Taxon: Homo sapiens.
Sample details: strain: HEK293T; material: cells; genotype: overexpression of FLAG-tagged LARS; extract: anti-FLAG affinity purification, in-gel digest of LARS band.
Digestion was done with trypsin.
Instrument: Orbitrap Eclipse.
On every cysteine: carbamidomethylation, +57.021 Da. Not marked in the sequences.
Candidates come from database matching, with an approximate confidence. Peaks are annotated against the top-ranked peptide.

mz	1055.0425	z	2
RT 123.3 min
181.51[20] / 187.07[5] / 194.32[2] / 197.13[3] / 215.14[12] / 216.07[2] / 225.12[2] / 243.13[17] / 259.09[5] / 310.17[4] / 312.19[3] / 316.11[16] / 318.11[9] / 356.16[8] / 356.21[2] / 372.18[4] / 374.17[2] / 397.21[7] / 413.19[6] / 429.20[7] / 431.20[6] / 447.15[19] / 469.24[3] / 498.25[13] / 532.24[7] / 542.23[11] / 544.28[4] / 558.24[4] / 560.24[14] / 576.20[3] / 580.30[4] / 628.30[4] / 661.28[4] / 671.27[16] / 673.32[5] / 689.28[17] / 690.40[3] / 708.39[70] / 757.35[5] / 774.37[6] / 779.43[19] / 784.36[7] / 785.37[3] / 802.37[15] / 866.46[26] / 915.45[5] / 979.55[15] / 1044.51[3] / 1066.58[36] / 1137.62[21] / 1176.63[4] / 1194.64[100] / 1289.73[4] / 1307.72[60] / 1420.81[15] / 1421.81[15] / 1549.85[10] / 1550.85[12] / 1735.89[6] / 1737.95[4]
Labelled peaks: 1194.64 (y12), 708.39 (y6), 1307.72 (y13), 1066.58 (y10), 866.46 (y8), 1137.62 (y11), 779.43 (y7), 447.15 (MGEE internal), 689.28 (b6), 243.13 (b2), 316.11 (GEE internal), 671.27 (b6-H2O), 802.37 (b7), 979.55 (y9), 1421.81 (y14+i), 1420.81 (y14), 560.24 (b5), 498.25 (y4), 215.14 (a2), 1550.85 (y15+i), 542.23 (b5-H2O), 1549.85 (y15), 318.11 (MGE internal), 356.16 (b3-H2O), 429.20 (GEEI internal), 784.36 (b7-H2O), 532.24 (a5), 397.21 (y3), 774.37 (a7), 431.20 (b4), 413.19 (b4-H2O), 187.07 (GE internal), 259.09 (EE internal), 915.45 (b8), 661.28 (a6), 1176.63 (y12-H2O), 310.17 (y2), 372.18 (EEI internal), 312.19 (PLT internal), 374.17 (b3), 225.12 (b2-H2O)
Candidate: ELMGEEILGASLSAPLTSYK (confidence 99%)
Calculated mass: 2108.0711 Da; Backbone bonds with an ion: 16 of 19; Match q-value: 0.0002; Protein: Leucine--tRNA ligase, cytoplasmic (LARS1, Q9P2J5); Protein positions: 351-370; Taxon: Homo sapiens; Observed mass: 2108.070 Da